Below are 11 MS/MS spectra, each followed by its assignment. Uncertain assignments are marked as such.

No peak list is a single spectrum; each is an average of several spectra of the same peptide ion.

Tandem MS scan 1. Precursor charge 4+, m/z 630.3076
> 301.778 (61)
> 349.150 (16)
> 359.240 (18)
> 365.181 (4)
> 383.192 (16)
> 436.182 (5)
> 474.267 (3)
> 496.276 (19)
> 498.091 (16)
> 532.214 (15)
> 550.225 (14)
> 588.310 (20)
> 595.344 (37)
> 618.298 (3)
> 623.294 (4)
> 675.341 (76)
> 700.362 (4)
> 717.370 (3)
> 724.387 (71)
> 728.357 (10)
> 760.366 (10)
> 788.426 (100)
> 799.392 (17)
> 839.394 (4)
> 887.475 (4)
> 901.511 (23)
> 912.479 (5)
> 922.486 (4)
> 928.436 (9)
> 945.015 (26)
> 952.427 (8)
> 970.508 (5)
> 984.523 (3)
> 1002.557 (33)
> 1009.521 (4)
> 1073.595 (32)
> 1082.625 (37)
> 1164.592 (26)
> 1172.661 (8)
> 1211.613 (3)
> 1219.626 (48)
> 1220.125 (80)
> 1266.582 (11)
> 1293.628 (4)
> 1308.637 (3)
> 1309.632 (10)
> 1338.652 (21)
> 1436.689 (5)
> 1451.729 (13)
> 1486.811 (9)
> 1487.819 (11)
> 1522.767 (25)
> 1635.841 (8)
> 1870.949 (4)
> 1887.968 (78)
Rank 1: ANYSNPPAHGAS(+79.97)VVATILSNDALR - 0.98
Intensity explained: 35% | Residues whose order the peaks leave open: A1-Y3, P6-H9, G10-V13, A22-R24
What each peak is:
* 349.150 = b_3
* 359.240 = y_3
* 436.182 = b_4
* 474.267 = y_4
* 532.214 = b_5-18
* 550.225 = b_5
* 588.310 = y_5
* 675.341 = y_6
* 760.366 = b_16-98^2
* 788.426 = y_7
* 887.475 = y_18-98^2
* 901.511 = y_8
* 952.427 = b_9
* 1002.557 = y_9
* 1073.595 = y_10
* 1172.661 = y_11

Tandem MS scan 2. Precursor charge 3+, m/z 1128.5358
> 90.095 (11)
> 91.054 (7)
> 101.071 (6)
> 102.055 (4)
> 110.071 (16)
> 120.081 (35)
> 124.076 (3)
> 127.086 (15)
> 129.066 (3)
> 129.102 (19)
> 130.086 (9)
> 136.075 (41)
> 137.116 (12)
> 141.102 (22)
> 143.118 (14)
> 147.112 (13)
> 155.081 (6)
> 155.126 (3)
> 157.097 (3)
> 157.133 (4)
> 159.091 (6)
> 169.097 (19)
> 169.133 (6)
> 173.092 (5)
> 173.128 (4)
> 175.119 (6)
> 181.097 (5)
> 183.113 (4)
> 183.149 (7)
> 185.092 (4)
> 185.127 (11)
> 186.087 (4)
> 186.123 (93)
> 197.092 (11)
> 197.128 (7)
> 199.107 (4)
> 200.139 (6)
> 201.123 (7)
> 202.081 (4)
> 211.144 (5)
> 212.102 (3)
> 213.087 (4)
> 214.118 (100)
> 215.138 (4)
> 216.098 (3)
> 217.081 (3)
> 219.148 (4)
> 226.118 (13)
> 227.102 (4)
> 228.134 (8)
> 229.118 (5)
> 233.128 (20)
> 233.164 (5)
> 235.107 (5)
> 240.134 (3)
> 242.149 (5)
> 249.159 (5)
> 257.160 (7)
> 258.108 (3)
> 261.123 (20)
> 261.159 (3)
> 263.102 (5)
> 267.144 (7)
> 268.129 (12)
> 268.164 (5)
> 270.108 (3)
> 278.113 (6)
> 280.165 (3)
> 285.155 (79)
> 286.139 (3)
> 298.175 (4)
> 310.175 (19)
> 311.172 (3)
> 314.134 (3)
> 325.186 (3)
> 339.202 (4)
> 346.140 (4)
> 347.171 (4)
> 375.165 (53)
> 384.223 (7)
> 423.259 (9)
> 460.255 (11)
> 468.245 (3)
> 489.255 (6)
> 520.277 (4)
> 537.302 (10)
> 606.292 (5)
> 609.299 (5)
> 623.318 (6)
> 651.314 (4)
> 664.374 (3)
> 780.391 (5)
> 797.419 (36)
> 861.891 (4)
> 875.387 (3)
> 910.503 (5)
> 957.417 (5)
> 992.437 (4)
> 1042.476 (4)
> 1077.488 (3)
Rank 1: NVAVFDT(+43.01)AFHQTM(+15.99)PEESYLYALPYNLYK - 0.90
Intensity explained: 68% | Residues whose order the peaks leave open: N1-V2, F5-A21, P23-Y24
What each peak is:
* 101.071 = imm. Q
* 102.055 = imm. E
* 110.071 = imm. H
* 120.081 = imm. F
* 129.102 = y_1-18
* 130.086 = y_1-17
* 136.075 = imm. Y
* 147.112 = y_1
* 157.133 = int(AL-28)
* 183.149 = int(LP-28)
* 185.127 = int(AL)
* 186.123 = a_2
* 197.092 = b_2-17
* 199.107 = int(PE-28)
* 200.139 = int(NL-28)
* 211.144 = int(LP)
* 214.118 = b_2
* 216.098 = int(T(+43.01)A)
* 217.081 = int(ES)
* 227.102 = int(PE)
* 228.134 = int(NL)
* 233.128 = int(PY-28)
* 235.107 = int(YA)
* 257.160 = a_3
* 261.123 = int(PY)
* 263.102 = int(FD)
* 267.144 = b_3-18
* 268.129 = b_3-17
* 278.113 = int(YN)
* 285.155 = b_3
* 310.175 = y_2
* 346.140 = int(TM(+15.99)P)
* 375.165 = int(PYN)
* 384.223 = b_4
* 423.259 = y_3
* 520.277 = y_4-17
* 537.302 = y_4
* 651.314 = int(PYNLY)
* 780.391 = y_6-17
* 797.419 = y_6
* 910.503 = y_7

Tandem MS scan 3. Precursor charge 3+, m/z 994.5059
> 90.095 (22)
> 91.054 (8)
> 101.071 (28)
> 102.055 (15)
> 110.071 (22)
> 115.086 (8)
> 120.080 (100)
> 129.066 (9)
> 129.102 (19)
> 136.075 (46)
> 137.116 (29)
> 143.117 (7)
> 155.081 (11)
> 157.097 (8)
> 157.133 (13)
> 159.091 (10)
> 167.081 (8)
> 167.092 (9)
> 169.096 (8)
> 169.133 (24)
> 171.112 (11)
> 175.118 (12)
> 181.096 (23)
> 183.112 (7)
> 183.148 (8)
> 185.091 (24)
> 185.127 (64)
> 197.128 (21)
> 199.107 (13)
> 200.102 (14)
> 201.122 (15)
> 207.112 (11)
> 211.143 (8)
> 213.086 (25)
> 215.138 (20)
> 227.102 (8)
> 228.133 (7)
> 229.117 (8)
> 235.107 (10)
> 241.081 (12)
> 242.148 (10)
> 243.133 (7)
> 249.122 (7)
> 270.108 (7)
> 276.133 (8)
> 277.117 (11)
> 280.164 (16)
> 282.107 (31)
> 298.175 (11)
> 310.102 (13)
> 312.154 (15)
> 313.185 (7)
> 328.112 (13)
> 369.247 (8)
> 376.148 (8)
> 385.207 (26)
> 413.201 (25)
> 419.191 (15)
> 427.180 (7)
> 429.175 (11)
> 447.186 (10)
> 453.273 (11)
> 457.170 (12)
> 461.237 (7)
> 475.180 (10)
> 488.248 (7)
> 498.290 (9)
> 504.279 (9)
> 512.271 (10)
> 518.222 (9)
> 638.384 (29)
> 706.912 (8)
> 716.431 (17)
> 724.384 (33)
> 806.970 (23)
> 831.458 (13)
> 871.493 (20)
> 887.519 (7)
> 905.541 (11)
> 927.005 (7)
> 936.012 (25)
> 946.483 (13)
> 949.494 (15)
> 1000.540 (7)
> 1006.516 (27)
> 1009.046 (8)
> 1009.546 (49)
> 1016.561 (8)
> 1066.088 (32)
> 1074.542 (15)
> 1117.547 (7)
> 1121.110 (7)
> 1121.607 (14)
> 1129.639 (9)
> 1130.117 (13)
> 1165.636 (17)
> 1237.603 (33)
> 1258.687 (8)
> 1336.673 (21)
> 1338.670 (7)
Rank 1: AIPTVYLFQNGQPVDGFQGPQPEEAIR(+10.01) - 0.90
Intensity explained: 28% | Residues whose order the peaks leave open: A1-I2, P3-D15, G16-Q18, P20-Q21, P22-E23, A25-R27
What each peak is:
* 101.071 = imm. Q
* 102.055 = imm. E
* 120.080 = imm. F
* 136.075 = imm. Y
* 157.133 = a_2
* 185.127 = b_2
* 280.164 = int(PTV-18)
* 298.175 = int(PTV)
* 312.154 = int(PVD)
* 369.247 = y_3
* 419.191 = int(VDGF)
* 427.180 = int(PEEA)
* 461.237 = int(PTVY)
* 498.290 = y_4
* 724.384 = y_6
* 949.494 = y_8
* 1006.516 = y_9
* 1117.547 = y_10-17
* 1338.670 = y_12

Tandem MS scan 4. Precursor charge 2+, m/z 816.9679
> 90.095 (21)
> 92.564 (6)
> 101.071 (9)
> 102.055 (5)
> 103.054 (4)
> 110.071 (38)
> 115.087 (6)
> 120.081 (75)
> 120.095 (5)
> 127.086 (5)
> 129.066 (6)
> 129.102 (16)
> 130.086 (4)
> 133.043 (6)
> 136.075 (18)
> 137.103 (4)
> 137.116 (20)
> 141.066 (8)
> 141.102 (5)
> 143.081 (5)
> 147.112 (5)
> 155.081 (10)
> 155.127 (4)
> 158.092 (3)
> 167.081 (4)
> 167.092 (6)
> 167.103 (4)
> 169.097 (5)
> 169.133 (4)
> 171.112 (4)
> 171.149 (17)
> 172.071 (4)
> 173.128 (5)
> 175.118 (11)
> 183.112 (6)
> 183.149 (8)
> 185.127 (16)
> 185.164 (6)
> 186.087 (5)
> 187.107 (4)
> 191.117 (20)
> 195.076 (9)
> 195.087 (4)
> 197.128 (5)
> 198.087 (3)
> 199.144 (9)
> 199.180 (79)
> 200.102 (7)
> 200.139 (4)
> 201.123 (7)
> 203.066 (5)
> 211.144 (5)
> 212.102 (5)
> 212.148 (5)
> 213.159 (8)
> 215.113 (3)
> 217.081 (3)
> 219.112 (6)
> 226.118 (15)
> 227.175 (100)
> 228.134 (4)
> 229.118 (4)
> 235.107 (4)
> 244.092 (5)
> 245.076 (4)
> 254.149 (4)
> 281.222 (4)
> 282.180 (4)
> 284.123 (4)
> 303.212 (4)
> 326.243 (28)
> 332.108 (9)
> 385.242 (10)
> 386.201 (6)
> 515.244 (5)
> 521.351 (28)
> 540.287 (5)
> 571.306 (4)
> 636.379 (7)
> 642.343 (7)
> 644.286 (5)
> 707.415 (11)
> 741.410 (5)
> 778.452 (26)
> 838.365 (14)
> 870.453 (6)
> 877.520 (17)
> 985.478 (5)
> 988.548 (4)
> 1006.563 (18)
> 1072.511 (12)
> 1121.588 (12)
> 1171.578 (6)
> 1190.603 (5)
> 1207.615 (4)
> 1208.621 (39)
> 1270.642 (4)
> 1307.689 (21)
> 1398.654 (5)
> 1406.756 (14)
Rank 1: IIVVSDEVAADTVR(+10.01)K(+8.01) - 0.99
Intensity explained: 41% | Residues whose order the peaks leave open: T12-R14
What each peak is:
* 102.055 = imm. E
* 137.116 = y_1-18
* 155.127 = y_1
* 199.180 = a_2
* 227.175 = b_2
* 326.243 = b_3
* 332.108 = int(SDE)
* 521.351 = y_4
* 636.379 = y_5
* 707.415 = y_6
* 778.452 = y_7
* 877.520 = y_8
* 988.548 = y_9-18
* 1006.563 = y_9
* 1121.588 = y_10
* 1190.603 = y_11-18
* 1208.621 = y_11
* 1307.689 = y_12
* 1406.756 = y_13

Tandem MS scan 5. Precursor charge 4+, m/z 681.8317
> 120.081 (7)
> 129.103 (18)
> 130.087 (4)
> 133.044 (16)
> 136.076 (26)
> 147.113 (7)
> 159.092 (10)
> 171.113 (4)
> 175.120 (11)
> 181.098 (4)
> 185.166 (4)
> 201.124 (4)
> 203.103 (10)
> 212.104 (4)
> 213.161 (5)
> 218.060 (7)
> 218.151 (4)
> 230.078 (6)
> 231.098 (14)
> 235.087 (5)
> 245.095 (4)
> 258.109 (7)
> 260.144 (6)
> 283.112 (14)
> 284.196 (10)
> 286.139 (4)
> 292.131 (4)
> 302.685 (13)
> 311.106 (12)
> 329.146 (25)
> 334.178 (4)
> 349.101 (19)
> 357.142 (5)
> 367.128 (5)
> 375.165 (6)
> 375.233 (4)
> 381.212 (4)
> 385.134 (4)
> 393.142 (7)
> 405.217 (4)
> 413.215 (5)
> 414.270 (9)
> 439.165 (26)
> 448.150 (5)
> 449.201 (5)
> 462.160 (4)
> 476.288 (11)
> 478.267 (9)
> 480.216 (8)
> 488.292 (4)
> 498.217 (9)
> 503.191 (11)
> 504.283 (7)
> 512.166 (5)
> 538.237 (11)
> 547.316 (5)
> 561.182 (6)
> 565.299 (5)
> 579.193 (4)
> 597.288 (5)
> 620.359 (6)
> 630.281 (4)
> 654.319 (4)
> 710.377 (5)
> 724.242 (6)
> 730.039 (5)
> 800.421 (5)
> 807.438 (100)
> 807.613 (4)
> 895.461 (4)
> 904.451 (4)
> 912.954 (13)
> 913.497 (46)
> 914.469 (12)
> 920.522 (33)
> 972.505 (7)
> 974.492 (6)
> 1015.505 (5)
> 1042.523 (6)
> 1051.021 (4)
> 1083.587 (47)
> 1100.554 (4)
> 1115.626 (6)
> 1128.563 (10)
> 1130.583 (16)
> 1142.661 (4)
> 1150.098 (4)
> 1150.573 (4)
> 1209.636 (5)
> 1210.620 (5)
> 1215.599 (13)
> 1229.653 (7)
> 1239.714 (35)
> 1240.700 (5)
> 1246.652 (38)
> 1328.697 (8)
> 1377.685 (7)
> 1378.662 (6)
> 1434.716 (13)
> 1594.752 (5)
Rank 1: PTSLPFEKTEC(+57.02)GMYYLPYATSLR - 0.99
Intensity explained: 41% | Residues whose order the peaks leave open: P1-S3, L4-E10, S21-L22
What each peak is:
* 120.081 = imm. F
* 133.044 = imm. C(cam)
* 136.076 = imm. Y
* 171.113 = a_2
* 175.120 = y_1
* 181.098 = b_2-18
* 286.139 = b_3
* 349.101 = int(C(+57.02)GM)
* 375.233 = y_3
* 381.212 = b_4-18
* 405.217 = int(FEK)
* 448.150 = int(TEC(+57.02)G)
* 476.288 = y_4
* 478.267 = b_5-18
* 512.166 = int(C(+57.02)GMY)
* 547.316 = y_5
* 710.377 = y_6
* 807.438 = y_7
* 920.522 = y_8
* 1083.587 = y_9
* 1130.583 = b_10
* 1229.653 = y_10-17
* 1246.652 = y_10
* 1377.685 = y_11
* 1434.716 = y_12
* 1594.752 = y_13

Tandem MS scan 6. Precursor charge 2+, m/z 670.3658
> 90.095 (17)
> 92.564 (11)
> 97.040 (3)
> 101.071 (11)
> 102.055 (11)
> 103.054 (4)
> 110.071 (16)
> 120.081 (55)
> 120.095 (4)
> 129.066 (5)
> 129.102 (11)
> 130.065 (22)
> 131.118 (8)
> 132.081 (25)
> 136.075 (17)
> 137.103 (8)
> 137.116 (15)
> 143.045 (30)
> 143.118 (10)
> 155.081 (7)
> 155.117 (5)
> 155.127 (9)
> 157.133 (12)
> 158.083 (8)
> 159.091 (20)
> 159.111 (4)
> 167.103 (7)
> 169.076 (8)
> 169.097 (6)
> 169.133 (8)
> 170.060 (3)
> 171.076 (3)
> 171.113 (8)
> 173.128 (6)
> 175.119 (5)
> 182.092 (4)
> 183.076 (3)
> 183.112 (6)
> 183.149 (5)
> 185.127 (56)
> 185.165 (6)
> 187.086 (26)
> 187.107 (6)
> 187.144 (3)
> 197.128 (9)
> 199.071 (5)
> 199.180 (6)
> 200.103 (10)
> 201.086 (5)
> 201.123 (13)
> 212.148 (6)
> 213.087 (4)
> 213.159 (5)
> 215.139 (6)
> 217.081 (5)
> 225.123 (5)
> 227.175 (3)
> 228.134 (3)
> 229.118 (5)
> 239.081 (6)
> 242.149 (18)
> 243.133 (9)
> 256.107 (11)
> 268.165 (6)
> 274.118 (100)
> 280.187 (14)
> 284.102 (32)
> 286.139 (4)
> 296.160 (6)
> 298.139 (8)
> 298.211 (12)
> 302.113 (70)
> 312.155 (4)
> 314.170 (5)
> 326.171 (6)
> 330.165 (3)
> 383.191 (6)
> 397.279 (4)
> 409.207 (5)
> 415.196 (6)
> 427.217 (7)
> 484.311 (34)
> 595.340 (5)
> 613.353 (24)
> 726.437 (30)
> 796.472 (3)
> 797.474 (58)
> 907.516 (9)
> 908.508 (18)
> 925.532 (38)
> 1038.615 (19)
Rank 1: DWLQAIESVIR(+10.01) - 0.99
Intensity explained: 56% | Residues whose order the peaks leave open: D1-W2
What each peak is:
* 101.071 = imm. Q
* 102.055 = imm. E
* 159.091 = imm. W
* 159.111 = int(SV-28)
* 169.097 = int(SV-18)
* 185.127 = y_1
* 185.165 = int(VI-28)
* 187.107 = int(SV)
* 199.071 = int(ES-18)
* 200.103 = int(QA)
* 213.159 = int(VI)
* 215.139 = int(IE-28)
* 217.081 = int(ES)
* 225.123 = int(IE-18)
* 242.149 = int(LQ)
* 243.133 = int(IE)
* 274.118 = a_2
* 284.102 = b_2-18
* 296.160 = int(AIE-18)
* 298.211 = y_2
* 302.113 = b_2
* 312.155 = int(IES-18)
* 314.170 = int(AIE)
* 330.165 = int(IES)
* 397.279 = y_3
* 415.196 = b_3
* 484.311 = y_4
* 595.340 = y_5-18
* 613.353 = y_5
* 726.437 = y_6
* 797.474 = y_7
* 907.516 = y_8-18
* 908.508 = y_8-17
* 925.532 = y_8
* 1038.615 = y_9

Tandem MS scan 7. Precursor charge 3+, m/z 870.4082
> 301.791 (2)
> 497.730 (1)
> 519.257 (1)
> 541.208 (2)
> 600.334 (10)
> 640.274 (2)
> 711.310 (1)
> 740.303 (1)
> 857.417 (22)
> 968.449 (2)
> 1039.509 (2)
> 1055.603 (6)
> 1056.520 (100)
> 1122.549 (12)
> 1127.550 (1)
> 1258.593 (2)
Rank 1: S(+79.97)LRKASEEVAAEMAAQPC(+57.02)PGEVAK - 0.50; alternatively SLRKAS(+79.97)EEVAAEMAAQPC(+57.02)PGEVAK - 0.05
What each peak is (best match):
* 541.208 = int(PC(+57.02)PGE)
* 600.334 = y_6
* 640.274 = int(PC(+57.02)PGEV)
* 857.417 = y_8
* 968.449 = y_9-17
* 1056.520 = y_10
* 1127.550 = y_11
* 1258.593 = y_12

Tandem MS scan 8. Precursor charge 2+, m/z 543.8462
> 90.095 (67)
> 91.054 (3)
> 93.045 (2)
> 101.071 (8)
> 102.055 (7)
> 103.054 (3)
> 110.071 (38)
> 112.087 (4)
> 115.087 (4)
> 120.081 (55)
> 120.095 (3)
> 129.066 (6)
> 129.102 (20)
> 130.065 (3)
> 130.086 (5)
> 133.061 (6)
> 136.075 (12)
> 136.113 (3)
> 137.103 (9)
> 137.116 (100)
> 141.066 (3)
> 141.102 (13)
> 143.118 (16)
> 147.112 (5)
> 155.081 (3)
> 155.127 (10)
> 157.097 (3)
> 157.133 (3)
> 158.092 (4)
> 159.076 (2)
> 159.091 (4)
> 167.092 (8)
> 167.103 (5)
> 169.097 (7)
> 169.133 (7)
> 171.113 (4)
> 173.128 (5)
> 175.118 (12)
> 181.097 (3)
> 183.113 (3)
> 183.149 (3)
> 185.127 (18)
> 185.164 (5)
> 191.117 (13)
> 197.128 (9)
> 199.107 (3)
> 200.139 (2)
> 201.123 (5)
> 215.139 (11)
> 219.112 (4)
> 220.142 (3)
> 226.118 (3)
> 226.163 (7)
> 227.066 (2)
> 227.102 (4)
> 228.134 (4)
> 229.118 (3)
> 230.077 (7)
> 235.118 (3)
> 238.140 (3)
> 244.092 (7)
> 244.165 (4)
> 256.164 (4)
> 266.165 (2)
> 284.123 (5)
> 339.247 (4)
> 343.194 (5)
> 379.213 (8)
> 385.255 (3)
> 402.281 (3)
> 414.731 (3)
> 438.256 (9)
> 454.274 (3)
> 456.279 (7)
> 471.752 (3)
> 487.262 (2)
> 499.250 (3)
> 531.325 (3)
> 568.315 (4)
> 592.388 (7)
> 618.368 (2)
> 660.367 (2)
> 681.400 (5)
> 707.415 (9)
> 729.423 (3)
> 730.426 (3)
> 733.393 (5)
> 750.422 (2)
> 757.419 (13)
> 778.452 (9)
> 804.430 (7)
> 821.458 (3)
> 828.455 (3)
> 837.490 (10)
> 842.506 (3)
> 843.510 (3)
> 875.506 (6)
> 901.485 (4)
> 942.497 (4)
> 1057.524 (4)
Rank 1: LK(+8.01)GVLNDLAK(+8.01) - 0.90
Intensity explained: 19% | Residues whose order the peaks leave open: L1-K2, G3-V4
What each peak is:
* 137.116 = y_1-18
* 155.127 = y_1
* 226.163 = y_2
* 339.247 = y_3
* 454.274 = y_4
* 568.315 = y_5
* 681.400 = y_6
* 730.426 = b_7-18
* 837.490 = y_8
* 843.510 = b_8-18

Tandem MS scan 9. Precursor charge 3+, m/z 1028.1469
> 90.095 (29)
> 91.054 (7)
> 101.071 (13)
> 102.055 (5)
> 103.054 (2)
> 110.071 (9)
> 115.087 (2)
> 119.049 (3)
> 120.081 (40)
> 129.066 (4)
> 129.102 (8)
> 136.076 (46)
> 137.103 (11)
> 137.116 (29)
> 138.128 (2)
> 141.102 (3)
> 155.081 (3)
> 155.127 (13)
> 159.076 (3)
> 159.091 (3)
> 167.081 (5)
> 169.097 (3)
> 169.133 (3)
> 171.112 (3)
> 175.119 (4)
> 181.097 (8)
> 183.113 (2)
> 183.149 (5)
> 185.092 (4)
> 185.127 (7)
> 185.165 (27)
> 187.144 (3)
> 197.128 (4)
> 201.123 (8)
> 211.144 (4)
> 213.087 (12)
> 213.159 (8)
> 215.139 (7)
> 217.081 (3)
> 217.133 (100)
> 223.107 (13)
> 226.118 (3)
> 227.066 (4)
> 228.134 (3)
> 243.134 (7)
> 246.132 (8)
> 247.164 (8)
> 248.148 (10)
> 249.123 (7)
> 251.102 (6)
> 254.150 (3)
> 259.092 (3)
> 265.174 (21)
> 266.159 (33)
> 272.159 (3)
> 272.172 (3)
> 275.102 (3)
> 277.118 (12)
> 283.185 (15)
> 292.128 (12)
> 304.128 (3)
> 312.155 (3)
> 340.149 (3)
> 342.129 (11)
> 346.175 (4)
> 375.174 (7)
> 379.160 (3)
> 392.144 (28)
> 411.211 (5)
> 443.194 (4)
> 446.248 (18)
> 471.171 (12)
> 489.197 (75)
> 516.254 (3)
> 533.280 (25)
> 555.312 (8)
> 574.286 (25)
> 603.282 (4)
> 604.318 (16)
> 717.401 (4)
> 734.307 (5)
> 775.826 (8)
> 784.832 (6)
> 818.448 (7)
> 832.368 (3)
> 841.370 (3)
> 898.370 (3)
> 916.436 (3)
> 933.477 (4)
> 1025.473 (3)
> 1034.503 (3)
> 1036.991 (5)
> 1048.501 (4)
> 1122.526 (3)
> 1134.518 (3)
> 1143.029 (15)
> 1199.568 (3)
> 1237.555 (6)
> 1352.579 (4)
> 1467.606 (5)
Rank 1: LVPFEDLPDEEVGSRELDDDTLASYQ(+0.98)K(+0.98) - 0.35; alternatively LVPFEDLPDEEVGSR(+0.98)ELDDDTLASYQK(+0.98) - 0.20
What each peak is (best match):
* 102.055 = imm. E
* 120.081 = imm. F
* 136.076 = imm. Y
* 185.165 = a_2
* 213.159 = b_2
* 841.370 = y_15-18^2

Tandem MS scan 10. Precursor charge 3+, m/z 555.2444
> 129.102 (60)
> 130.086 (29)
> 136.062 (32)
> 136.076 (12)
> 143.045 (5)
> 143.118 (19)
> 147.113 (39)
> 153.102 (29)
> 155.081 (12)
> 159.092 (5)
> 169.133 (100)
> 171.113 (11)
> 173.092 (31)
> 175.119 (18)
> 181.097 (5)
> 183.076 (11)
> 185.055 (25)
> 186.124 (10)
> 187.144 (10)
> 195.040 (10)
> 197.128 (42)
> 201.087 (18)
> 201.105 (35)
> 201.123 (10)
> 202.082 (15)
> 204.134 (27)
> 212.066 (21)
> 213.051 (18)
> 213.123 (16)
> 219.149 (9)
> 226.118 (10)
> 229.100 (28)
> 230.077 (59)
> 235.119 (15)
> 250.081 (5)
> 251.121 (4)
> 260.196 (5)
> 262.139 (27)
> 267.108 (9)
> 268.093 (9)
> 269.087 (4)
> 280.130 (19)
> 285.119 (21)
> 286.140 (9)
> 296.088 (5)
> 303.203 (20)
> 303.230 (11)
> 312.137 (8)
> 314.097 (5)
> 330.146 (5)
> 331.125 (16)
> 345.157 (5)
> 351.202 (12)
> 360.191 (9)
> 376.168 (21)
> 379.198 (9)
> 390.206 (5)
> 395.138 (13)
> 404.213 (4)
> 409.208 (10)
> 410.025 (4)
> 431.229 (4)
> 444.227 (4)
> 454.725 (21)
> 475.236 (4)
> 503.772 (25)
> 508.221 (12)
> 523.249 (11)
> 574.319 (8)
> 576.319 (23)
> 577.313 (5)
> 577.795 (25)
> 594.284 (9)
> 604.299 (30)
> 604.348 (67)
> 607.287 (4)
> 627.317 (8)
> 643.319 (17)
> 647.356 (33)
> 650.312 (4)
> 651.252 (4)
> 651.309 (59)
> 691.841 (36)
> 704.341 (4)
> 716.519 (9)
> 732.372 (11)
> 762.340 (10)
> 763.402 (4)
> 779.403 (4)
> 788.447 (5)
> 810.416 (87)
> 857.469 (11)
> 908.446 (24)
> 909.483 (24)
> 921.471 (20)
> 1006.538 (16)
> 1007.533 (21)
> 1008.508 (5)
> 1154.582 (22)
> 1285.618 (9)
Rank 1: DNT(+79.97)PMFVKGANFDK - 0.99
Intensity explained: 23% | Residues whose order the peaks leave open: D1-N2, P4-V7
What each peak is:
* 129.102 = y_1-18
* 130.086 = y_1-17
* 147.113 = y_1
* 202.082 = a_2
* 212.066 = b_2-18
* 213.051 = b_2-17
* 230.077 = b_2
* 262.139 = y_2
* 390.206 = y_7^2
* 409.208 = y_3
* 431.229 = y_8-17^2
* 523.249 = y_4
* 594.284 = y_5
* 627.317 = y_11^2
* 651.309 = y_6
* 779.403 = y_7
* 1007.533 = y_9-18
* 1008.508 = y_9-17

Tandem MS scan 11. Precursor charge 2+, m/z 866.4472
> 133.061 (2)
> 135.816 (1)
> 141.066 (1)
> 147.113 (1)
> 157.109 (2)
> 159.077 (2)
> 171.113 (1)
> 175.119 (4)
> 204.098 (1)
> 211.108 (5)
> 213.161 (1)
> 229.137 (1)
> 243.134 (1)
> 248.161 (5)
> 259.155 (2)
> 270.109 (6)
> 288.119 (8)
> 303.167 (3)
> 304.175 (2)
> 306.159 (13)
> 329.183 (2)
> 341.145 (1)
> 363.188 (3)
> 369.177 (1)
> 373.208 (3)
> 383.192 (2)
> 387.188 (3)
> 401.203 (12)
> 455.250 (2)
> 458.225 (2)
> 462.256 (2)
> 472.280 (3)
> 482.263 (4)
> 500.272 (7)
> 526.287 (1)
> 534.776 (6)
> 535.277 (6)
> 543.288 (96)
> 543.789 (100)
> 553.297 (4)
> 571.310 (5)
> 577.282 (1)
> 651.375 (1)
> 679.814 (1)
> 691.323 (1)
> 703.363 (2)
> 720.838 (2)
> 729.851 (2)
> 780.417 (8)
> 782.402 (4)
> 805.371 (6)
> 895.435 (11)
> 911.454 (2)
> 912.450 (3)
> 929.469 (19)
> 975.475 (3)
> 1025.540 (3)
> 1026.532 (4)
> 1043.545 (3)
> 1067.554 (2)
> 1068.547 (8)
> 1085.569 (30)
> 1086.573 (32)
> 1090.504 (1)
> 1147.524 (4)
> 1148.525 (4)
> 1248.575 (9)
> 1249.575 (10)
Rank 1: KKVQTGDGINNDVDTK - 0.90
Intensity explained: 11% | Residues whose order the peaks leave open: K1-Q4, G8-I9
What each peak is:
* 147.113 = y_1
* 248.161 = y_2
* 363.188 = y_3
* 462.256 = y_4
* 577.282 = y_5
* 679.814 = y_13-18^2
* 691.323 = y_6
* 805.371 = y_7
* 975.475 = y_9
* 1090.504 = y_10
* 1147.524 = y_11
* 1148.525 = y_11+i
* 1248.575 = y_12
* 1249.575 = y_12+i

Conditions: This one is from Escherichia coli. Frag. method: HCD.